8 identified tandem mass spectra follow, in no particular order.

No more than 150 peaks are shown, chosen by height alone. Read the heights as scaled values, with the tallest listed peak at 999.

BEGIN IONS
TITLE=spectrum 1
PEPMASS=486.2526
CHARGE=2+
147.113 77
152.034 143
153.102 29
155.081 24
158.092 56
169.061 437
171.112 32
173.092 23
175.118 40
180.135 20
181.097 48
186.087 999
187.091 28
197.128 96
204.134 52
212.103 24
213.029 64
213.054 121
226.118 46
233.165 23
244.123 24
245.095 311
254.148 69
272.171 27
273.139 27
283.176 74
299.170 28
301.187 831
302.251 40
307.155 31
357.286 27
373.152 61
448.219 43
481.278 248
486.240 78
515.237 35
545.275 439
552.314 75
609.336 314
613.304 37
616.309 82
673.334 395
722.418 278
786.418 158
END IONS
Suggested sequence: GQIGAPM[Oxidation]PGK
Est. probability: 0.99
Alternatives: -
Formula: C41H70N12O13S; Bonds covered: 8 of 9; Protein: Pyruvate carboxylase, mitochondrial (PC, P11498); Position in protein: 1110-1119; Organism: Homo sapiens; Neutral mass: 970.491 Da
Ion assignments: 147.11 [y1] | 204.13 [y2] | 301.19 [y3] | 448.22 [y4] | 545.28 [y5] | 273.14 [y5++] | 616.31 [y6] | 673.33 [y7] | 786.42 [y8] | 186.09 [b2] | 299.17 [b3] | 283.18 [y3-H2O] | 481.28 [y5-CH4SO] | 552.31 [y6-CH4SO] | 609.34 [y7-CH4SO] | 722.42 [y8-CH4SO] | 169.06 [b2-NH3] | 158.09 [a2] | 155.08 [int PG] | 171.11 [int IG] | 226.12 [int GAP] | 245.10 [int PM[Oxidation]] | 373.15 [int GAPM[Oxidation]] | 187.09 [b2 M+1]

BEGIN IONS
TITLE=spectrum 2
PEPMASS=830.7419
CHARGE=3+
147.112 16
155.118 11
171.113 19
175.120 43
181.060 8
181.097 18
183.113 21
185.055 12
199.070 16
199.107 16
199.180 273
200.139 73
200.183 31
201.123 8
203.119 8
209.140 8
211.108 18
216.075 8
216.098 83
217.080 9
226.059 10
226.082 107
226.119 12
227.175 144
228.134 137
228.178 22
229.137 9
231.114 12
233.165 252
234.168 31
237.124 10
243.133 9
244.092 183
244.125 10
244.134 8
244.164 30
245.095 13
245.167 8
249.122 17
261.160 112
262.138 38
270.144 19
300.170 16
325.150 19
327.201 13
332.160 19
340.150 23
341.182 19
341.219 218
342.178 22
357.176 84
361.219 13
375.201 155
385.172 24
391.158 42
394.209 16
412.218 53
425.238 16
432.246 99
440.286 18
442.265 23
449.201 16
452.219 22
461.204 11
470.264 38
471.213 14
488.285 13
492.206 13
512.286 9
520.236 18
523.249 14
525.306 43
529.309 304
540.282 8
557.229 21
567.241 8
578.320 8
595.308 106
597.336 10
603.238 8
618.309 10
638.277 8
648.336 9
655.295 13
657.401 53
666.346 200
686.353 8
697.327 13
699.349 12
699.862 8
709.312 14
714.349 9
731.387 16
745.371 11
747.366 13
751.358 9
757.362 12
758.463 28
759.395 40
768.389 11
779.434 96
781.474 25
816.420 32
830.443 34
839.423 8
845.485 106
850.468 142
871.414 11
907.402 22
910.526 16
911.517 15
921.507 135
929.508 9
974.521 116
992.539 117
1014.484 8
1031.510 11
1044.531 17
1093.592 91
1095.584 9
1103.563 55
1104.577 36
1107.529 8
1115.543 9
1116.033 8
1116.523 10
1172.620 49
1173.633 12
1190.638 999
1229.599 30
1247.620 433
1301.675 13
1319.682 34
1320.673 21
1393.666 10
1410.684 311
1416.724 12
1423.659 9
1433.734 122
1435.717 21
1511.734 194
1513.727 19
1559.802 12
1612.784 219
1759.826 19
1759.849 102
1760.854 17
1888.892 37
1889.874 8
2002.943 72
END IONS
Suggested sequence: FINLNEFTTYGSEESTKPASVR
Est. probability: 0.99
Alternatives: -
Formula: C110H168N28O38; Bonds covered: 17 of 21; Protein: Mediator of RNA polymerase II transcription subunit 24 (MED24, O75448); Position in protein: 468-489; Organism: Homo sapiens; Neutral mass: 2489.204 Da
Ion assignments: 175.12 [y1] | 361.22 [y3] | 529.31 [y5] | 657.40 [y6] | 758.46 [y7] | 845.49 [y8] | 974.52 [y9] | 1103.56 [y10] | 1247.62 [y12] | 1410.68 [y13] | 1511.73 [y14] | 1612.78 [y15] | 1759.85 [y16] | 1888.89 [y17] | 2002.94 [y18] | 1115.54 [y20++] | 261.16 [b2] | 375.20 [b3] | 488.29 [b4] | 512.29 [y5-NH3] | 1229.60 [y12-H2O] | 1393.67 [y13-NH3] | 697.33 [y13-NH3++] | 747.37 [y14-H2O++] | 871.41 [y16-H2O++] | 714.35 [b6-NH3] | 233.17 [a2] | 327.20 [int TKP] | 341.22 [int INL] | 342.18 [int NLN] | 357.18 [int LNE] | 391.16 [int NEF] | 492.21 [int NEFT] | 234.17 [a2 M+1] | 1760.85 [y16 M+1]

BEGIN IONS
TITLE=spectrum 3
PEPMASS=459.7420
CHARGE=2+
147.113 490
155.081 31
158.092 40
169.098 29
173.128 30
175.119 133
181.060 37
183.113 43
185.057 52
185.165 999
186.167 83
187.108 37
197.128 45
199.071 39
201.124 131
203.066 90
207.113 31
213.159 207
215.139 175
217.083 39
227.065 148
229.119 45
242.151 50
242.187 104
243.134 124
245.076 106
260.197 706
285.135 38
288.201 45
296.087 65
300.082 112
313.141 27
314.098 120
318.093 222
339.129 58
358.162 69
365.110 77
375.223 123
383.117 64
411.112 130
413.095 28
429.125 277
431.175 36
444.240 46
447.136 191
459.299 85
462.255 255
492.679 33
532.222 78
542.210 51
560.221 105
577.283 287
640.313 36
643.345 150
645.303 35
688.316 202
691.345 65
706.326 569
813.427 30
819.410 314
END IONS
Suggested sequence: VLEDSDLK
Est. probability: 0.99
Alternatives: -
Formula: C39H67N9O16; Bonds covered: 7 of 7; Protein: Endoplasmic reticulum chaperone BiP (HSPA5, P11021); Position in protein: 345-352; Organism: Homo sapiens; Neutral mass: 917.469 Da
Ion assignments: 147.11 [y1] | 260.20 [y2] | 375.22 [y3] | 462.26 [y4] | 577.28 [y5] | 706.33 [y6] | 819.41 [y7] | 213.16 [b2] | 242.19 [y2-H2O] | 444.24 [y4-H2O] | 688.32 [y6-H2O] | 185.17 [a2] | 185.06 [int DS-H2O] | 201.12 [int DL-CO] | 203.07 [int DS] | 215.14 [int LE-CO] | 217.08 [int ED-CO] | 227.07 [int ED-H2O] | 229.12 [int DL] | 243.13 [int LE] | 245.08 [int ED] | 300.08 [int DSD-H2O] | 318.09 [int DSD] | 358.16 [int LED] | 431.18 [int DSDL] | 447.14 [int EDSD] | 186.17 [a2 M+1]

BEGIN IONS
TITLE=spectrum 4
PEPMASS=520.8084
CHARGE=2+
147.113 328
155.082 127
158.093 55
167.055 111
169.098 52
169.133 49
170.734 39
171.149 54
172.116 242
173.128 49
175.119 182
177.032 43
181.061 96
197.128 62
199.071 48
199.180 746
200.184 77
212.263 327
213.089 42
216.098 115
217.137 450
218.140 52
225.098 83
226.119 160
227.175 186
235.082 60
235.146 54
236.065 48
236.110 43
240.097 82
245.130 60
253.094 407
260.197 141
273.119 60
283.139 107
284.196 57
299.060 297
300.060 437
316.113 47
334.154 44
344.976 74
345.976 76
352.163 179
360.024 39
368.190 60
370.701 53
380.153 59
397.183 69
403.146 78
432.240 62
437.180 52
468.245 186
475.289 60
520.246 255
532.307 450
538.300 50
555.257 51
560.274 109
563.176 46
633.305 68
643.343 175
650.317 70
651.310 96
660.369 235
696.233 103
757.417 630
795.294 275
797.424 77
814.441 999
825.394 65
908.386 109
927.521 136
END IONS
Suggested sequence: ILGPQGNTIK
Est. probability: 0.99
Alternatives: -
Formula: C46H81N13O14; Bonds covered: 8 of 9; Protein: KH domain-containing, RNA-binding, signal transduction-associated protein 1 (KHDRBS1, Q07666); Position in protein: 176-185; Organism: Homo sapiens; Neutral mass: 1039.602 Da
Ion assignments: 147.11 [y1] | 260.20 [y2] | 475.29 [y4] | 532.31 [y5] | 660.37 [y6] | 757.42 [y7] | 814.44 [y8] | 927.52 [y9] | 227.18 [b2] | 284.20 [b3] | 643.34 [y6-NH3] | 370.70 [y7-NH3++] | 797.42 [y8-NH3] | 199.18 [a2] | 155.08 [int GP] | 216.10 [int NT] | 226.12 [int PQ] | 273.12 [int GNT] | 283.14 [int GPQ] | 397.18 [int PQGN] | 200.18 [a2 M+1]

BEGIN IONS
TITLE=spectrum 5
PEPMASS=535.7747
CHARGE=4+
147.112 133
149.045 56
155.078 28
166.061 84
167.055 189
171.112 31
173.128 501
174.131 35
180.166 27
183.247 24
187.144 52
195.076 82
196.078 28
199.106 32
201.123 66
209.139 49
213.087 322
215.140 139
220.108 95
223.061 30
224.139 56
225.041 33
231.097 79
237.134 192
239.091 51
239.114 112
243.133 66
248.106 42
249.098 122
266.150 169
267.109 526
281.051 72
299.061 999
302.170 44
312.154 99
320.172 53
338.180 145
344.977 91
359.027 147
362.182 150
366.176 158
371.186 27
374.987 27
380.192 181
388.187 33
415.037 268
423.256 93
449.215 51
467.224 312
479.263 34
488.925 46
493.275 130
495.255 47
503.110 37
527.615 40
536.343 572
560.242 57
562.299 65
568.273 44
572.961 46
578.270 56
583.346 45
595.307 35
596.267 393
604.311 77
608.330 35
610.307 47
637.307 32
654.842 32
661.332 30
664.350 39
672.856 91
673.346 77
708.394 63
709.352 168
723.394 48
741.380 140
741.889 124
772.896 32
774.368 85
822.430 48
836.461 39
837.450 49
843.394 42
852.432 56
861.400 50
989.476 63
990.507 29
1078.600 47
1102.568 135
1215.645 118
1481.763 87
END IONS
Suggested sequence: RMVELKEMVSDVDLSFNK
Est. probability: 0.90
Alternatives: -
Formula: C92H154N24O30S2; Bonds covered: 5 of 17; Protein: Leucine-rich repeat-containing protein 40 (LRRC40, Q9H9A6); Position in protein: 443-460; Organism: Homo sapiens; Neutral mass: 2139.070 Da
Ion assignments: 147.11 [y1] | 495.26 [y4] | 608.33 [y5] | 362.18 [y6++] | 822.43 [y7] | 709.35 [b12++]

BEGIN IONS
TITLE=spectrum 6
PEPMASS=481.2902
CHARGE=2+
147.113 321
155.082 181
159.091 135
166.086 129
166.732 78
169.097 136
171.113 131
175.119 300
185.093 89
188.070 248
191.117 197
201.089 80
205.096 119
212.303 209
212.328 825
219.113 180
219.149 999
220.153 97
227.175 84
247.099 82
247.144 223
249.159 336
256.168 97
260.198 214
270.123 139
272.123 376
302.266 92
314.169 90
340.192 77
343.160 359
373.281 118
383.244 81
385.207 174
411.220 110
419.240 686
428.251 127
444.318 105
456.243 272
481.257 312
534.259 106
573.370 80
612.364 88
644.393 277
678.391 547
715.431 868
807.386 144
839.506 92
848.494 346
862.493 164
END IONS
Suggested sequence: VFAAEALLK
Est. probability: 0.99
Alternatives: -
Formula: C46H76N10O12; Bonds covered: 8 of 8; Protein: Chromobox protein homolog 8 (CBX8, Q9HC52); Position in protein: 10-18; Organism: Homo sapiens; Neutral mass: 960.566 Da
Ion assignments: 147.11 [y1] | 260.20 [y2] | 373.28 [y3] | 444.32 [y4] | 573.37 [y5] | 644.39 [y6] | 715.43 [y7] | 862.49 [y8] | 247.14 [b2] | 219.15 [a2] | 272.12 [int AAE] | 314.17 [int EAL] | 343.16 [int AAEA] | 385.21 [int AEAL] | 220.15 [a2 M+1]

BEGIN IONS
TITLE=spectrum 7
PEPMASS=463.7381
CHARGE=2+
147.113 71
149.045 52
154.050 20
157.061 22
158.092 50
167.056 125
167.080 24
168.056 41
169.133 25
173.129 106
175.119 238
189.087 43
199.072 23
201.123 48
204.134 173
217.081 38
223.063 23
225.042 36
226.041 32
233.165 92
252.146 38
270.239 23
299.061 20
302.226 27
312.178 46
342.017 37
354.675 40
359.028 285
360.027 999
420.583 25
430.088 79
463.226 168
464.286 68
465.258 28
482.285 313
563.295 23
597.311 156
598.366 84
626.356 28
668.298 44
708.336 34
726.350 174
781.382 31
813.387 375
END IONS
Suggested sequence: LSEDGLHR
Est. probability: 0.99
Alternatives: -
Formula: C38H63N13O14; Bonds covered: 6 of 7; Protein: Transcription factor ETV6 (ETV6, P41212); Position in protein: 292-299; Organism: Homo sapiens; Neutral mass: 925.462 Da
Ion assignments: 175.12 [y1] | 312.18 [y2] | 482.29 [y4] | 597.31 [y5] | 726.35 [y6] | 813.39 [y7] | 201.12 [b2] | 158.09 [y1-NH3] | 708.34 [y6-H2O] | 354.68 [y6-H2O++] | 173.13 [a2]

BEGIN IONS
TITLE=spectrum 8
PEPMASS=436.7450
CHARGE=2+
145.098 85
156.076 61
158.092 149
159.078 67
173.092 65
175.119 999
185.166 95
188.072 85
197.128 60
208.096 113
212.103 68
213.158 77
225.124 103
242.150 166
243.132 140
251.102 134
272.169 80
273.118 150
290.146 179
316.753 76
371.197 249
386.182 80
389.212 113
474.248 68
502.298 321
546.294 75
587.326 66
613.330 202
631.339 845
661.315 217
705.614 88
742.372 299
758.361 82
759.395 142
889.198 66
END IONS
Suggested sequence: LQELVDR
Est. probability: 0.99
Alternatives: -
Formula: C37H65N11O13; Bonds covered: 6 of 6; Neutral mass: 871.475 Da
Ion assignments: 175.12 [y1] | 290.15 [y2] | 389.21 [y3] | 502.30 [y4] | 631.34 [y5] | 759.40 [y6] | 242.15 [b2] | 371.20 [b3] | 158.09 [y1-NH3] | 273.12 [y2-NH3] | 613.33 [y5-H2O] | 742.37 [y6-NH3] | 225.12 [b2-NH3] | 185.17 [int LV-CO] | 213.16 [int LV] | 243.13 [int EL]

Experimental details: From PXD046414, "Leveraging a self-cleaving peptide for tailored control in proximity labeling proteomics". The sample under study is from Homo sapiens. The digesting enzyme was trypsin. Acquisition was done on Q Exactive HF. Fragment peaks have been charge-reduced to 1+ wherever their charge could be determined.